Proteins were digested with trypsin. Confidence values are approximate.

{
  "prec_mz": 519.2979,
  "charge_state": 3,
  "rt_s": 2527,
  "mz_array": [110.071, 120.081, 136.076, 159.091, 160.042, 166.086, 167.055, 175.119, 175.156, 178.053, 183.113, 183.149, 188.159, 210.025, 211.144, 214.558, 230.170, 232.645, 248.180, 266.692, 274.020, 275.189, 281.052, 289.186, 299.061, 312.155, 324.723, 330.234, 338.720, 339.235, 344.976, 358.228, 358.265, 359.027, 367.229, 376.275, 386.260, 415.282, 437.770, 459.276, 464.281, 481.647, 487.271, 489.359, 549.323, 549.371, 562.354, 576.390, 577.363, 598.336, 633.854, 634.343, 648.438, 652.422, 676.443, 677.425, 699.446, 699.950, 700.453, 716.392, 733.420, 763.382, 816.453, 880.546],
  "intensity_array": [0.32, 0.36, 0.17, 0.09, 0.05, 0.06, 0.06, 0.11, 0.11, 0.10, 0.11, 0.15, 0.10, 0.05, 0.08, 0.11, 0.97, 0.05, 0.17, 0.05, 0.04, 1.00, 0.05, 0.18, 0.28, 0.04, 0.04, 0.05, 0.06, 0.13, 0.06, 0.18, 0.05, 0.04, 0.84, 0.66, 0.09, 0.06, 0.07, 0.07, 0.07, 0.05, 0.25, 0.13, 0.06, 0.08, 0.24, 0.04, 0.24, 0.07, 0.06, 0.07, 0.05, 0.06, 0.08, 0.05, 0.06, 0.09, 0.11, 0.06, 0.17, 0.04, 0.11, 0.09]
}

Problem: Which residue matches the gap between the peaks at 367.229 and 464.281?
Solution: Taking the difference yields 97.052, in agreement with proline (P), residue mass 97.053.

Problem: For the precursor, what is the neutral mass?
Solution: Computed: 1554.872 Da. Method: (m/z − 1.00728) × 3.

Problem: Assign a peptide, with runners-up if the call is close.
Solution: (+229.16)-HPLVM(+15.99)GNWK(+229.16)
Conf.: near certain

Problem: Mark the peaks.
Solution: 376.275 y1+, 562.354 y2+, 733.420 y4+, 367.229 b1+, 464.281 b2+, 232.645 b2++, 577.363 b3+, 289.186 b3++, 338.720 b4++, 358.265 y1-H2O+, 716.392 y4-NH3+, 816.453 y5-CH4SO+, 339.235 a1+, 549.371 a3+, 110.071 imm. H, 159.091 imm. W, 230.170 intact tag

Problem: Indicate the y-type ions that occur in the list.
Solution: y1, y2 and y4.

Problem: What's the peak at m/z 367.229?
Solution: Peak at m/z 367.229, assigned b1+: the first residue (H), charge 1+.